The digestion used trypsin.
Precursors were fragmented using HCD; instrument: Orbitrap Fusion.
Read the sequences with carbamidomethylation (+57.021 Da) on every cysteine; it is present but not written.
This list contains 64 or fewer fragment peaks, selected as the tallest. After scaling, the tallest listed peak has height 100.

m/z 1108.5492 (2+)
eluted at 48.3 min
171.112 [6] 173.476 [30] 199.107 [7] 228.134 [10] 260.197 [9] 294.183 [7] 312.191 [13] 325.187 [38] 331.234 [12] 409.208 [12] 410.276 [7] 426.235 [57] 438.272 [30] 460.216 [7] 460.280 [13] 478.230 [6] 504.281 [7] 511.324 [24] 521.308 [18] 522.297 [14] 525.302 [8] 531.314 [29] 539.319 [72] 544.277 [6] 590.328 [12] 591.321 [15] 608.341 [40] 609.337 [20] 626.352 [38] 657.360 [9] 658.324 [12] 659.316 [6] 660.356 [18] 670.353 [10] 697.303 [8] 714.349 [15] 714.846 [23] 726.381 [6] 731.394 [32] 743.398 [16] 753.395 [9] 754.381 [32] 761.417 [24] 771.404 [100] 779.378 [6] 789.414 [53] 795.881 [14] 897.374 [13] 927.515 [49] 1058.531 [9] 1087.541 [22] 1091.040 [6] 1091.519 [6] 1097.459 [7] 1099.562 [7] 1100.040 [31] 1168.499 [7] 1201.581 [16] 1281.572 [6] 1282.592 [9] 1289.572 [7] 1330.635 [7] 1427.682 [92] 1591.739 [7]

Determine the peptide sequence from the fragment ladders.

The uncharged mass of the precursor at m/z 1108.5492 (2+) is 2215.084 Da.

Take water plus a proton (19.018) as the start and read the y series from the C-terminus:
y2 260.197: +241.179 = perhaps K + L/I (order unknown)
y3 331.234: +71.037 = A
y4 460.280: +129.046 = E
y5 531.314: +71.034 = A
y6 660.356: +129.042 = E
y7 731.394: +71.038 = A
y9 927.515: +196.121 = perhaps P + V (order unknown)
y10 1087.541: +160.026 = C(+57.02)
y11 1201.581: +114.040 = N
y12 1330.635: +129.054 = E
y13 1427.682: +97.047 = P
Going from the last y ion to the whole peptide (MH+): 788.41 = a stretch that the mass alone does not identify

With a proton (1.007) as the starting point, the b ladder from the N-terminus reads:
b2 199.107: +198.100 = perhaps P + T (order unknown)
b3 312.191: +113.084 = L/I
b4 426.235: +114.044 = N
b5 539.319: +113.084 = L/I
b6 626.352: +87.033 = S
b7 789.414: +163.062 = Y
b? 1289.572: +500.158 = a stretch that the mass alone does not identify

Putting the steps together: [198.100]LNLSYPENC[196.121]AEAEA[241.179]. This is not a full sequence. L stands for leucine or isoleucine, which have the same mass.

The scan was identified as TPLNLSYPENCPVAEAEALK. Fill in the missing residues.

TP accounts for the 198.100 gap (calc. 198.100).
PV accounts for the 196.121 gap (calc. 196.121).
LK accounts for the 241.179 gap (calc. 241.179).
Peptide mass: 2215.083 Da (calculated).

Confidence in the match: firm
Fragment assignments: {"171.112": "a2", "199.107": "b2", "228.134": "int LN", "260.197": "y2", "294.183": "b3-H2O", "312.191": "b3", "325.187": "int PLN", "331.234": "y3", "409.208": "b4-NH3", "426.235": "b4", "438.272": "int PLNL", "460.280": "y4", "478.230": "int NLSY", "511.324": "a5", "521.308": "b5-H2O", "522.297": "b5-NH3", "525.302": "int PLNLS", "531.314": "y5", "539.319": "b5", "544.277": "y10^2", "608.341": "b6-H2O", "626.352": "b6", "660.356": "y6", "714.349": "y13^2", "714.846": "y13^2 M+1", "731.394": "y7", "761.417": "a7", "771.404": "b7-H2O", "789.414": "b7", "795.881": "y14^2", "927.515": "y9", "1087.541": "y10", "1100.040": "p-NH3^2", "1201.581": "y11", "1289.572": "b11", "1330.635": "y12", "1427.682": "y13"}